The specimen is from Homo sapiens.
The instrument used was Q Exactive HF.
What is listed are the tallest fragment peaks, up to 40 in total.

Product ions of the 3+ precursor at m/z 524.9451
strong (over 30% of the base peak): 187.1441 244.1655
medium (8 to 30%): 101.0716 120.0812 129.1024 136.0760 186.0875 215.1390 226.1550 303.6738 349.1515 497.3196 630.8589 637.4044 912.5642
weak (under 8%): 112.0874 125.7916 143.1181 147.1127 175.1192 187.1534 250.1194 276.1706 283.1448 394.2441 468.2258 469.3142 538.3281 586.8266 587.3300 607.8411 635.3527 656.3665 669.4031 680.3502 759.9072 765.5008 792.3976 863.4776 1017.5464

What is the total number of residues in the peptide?
A total of 13 residues.

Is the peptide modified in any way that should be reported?
Affirmative: phosphorylation on S9.

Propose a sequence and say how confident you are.
TLANYFKVS(+79.97)PKPK
P(correct): 99%
Lower-ranked matches: none

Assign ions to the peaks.
147.1127 -> y1 +K; 244.1655 -> y2 +P; 469.3142 -> y4 +PK; 863.4776 -> y7 +KVS(+79.97); 215.1390 -> b2 +TL; 129.1024 -> y1-H2O; 226.1550 -> y2-H2O; 637.4044 -> y6-H3PO4; 765.5008 -> y7-H3PO4; 912.5642 -> y8-H3PO4; 630.8589 -> y11-H3PO4 2+; 187.1441 -> a2; 186.0875 -> AN internal; 276.1706 -> FK internal; 349.1515 -> ANY internal; 120.0812 -> F immonium; 136.0760 -> Y immonium

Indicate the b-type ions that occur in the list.
b2.

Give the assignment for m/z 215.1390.
At m/z 215.1390: b2, corresponding to the first 2 residues (TL), charge 1+.

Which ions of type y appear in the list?
y1, y2, y4 and y7.